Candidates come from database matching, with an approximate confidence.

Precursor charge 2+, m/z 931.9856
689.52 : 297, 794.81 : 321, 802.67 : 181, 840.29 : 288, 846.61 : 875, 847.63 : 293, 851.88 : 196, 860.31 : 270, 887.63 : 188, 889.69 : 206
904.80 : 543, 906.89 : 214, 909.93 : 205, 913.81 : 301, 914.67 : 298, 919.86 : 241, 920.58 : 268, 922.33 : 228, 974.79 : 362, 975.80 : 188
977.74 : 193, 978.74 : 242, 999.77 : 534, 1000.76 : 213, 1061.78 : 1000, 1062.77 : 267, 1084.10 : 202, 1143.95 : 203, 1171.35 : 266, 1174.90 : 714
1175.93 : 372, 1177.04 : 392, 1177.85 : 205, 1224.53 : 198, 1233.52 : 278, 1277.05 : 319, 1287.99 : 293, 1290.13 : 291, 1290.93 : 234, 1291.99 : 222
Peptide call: AIEMMLLSKPVTSEEGK
P(correct): 90%
Theoretical neutral mass: 1861.9529 Da
Precursor error: +2.0 ppm
Share of listed intensity explained: 47%
Backbone bonds with an ion: 6 of 16
Residues the ladder does not order: A1-I2, E3-M5, P10-K17
Explained peaks: y10 = 1061.78 | y8 = 846.61 | y11 = 1174.90 | b9-H2O = 999.77 | y11 M+1 = 1175.93 | y9 = 974.79 | b6 = 689.52 | y12 = 1287.99 | y8 M+1 = 847.63 | y15++ = 840.29 | y10 M+1 = 1062.77 | b8 = 889.69 | y9 M+1 = 975.80 | b7 = 802.67

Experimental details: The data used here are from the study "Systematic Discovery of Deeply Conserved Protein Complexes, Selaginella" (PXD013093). Sample: Selaginella moellendorffii. The sample: run type: fraction series; material: green tissue; extract: native protein extract, size exclusion chromatography; fraction: SEC fraction 26. Protein cleavage by trypsin. Run on Orbitrap Fusion Lumos. Fragment tolerance: 0.5 m/z.